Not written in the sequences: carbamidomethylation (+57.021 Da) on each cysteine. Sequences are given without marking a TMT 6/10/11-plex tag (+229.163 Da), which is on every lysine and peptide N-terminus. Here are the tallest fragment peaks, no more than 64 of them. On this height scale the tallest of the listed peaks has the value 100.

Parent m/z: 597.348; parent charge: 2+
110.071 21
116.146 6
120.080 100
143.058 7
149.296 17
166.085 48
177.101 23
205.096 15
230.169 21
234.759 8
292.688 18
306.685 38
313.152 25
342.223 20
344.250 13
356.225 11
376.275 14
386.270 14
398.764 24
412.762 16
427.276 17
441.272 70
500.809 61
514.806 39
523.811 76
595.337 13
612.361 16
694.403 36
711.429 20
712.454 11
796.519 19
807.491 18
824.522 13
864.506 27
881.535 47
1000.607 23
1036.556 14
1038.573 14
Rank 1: RPEVLGFF
Confidence in the match: 99%
Formula: C55[13C]4H89N12[15N]O13
Monoisotopic mass: 1192.6807 Da
Explained intensity: 59%
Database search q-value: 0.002
Protein match: Integrator complex subunit 1 (Ints1, Q6P4S8)
Protein positions: 2082-2089
Taxon: Mus musculus
Residues the ladder does not order: P2-E3
Fragment matches: imm. F at 120.080; y1 at 166.085; internal GF-CO at 177.101; internal GF at 205.096; tag ion at 230.169; y2 at 313.152; b4++ at 356.225; b1 at 386.270; b5++ at 412.762; b6++ at 441.272; b7++ at 514.806; b3-NH3 at 595.337; b3 at 612.361; b4-NH3 at 694.403; b4 at 711.429; a5 at 796.519; b5-NH3 at 807.491; b5 at 824.522; b6-NH3 at 864.506; b6 at 881.535

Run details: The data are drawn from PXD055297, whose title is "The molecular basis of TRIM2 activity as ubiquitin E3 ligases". The study's record names Homo sapiens and Mus musculus. Recorded for this sample: method: TMT isobaric labelling, high pH reversed-phase fractionation, nanoLC-MS/MS DDA; fraction: fraction 3. Cleaved with trypsin. Peptide fragmentation: HCD.